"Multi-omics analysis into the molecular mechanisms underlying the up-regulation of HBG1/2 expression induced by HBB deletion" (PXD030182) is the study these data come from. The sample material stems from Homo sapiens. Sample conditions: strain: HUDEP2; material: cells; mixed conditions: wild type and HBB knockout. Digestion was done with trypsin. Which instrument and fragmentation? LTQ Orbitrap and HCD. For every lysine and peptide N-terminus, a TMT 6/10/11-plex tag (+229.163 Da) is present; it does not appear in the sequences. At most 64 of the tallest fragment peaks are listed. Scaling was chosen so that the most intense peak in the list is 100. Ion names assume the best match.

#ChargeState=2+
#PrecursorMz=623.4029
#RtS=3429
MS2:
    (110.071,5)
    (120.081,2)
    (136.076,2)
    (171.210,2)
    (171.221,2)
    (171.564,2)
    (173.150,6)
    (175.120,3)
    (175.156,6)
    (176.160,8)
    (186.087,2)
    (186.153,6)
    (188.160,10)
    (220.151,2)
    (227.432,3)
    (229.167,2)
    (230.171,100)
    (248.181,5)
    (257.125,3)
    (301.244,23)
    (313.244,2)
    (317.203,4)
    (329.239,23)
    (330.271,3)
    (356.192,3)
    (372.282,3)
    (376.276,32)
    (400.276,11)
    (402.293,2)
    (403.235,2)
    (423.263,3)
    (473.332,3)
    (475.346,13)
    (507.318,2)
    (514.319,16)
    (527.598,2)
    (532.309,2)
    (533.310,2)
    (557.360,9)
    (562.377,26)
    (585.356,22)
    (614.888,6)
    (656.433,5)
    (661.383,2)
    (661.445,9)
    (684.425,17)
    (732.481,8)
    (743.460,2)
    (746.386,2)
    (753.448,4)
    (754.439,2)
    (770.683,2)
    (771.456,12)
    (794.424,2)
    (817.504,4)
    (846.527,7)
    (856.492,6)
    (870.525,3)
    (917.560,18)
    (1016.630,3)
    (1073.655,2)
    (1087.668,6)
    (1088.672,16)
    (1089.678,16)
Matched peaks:
- whole tag, 230.17
- y1, 376.28
- y3, 562.38
- a1, 301.24
- b1, 329.24
- b4, 585.36
- y7, 917.56
- b5, 684.43
- b3, 514.32
- y2, 475.35
- b6, 771.46
- b2, 400.28
- y4, 661.45
- a4, 557.36
- y5, 732.48
- y6, 846.53
- prec-17(2+), 614.89
- a5, 656.43
- b6-18, 753.45
- a2, 372.28
- internal ANA, 257.13
- b7, 870.53
- internal ANAV, 356.19
- internal AN, 186.09
- a6, 743.46
Leading candidate: VANAVSVK
ID confidence: near certain, 99%
Alternatives: none in contention
Mods: only the fixed ones
Molecular formula: C50[13C]8H102N12[15N]2O15
Precursor error: +4.4 ppm
Bonds covered: 7 of 7
Residues whose order the peaks leave open: none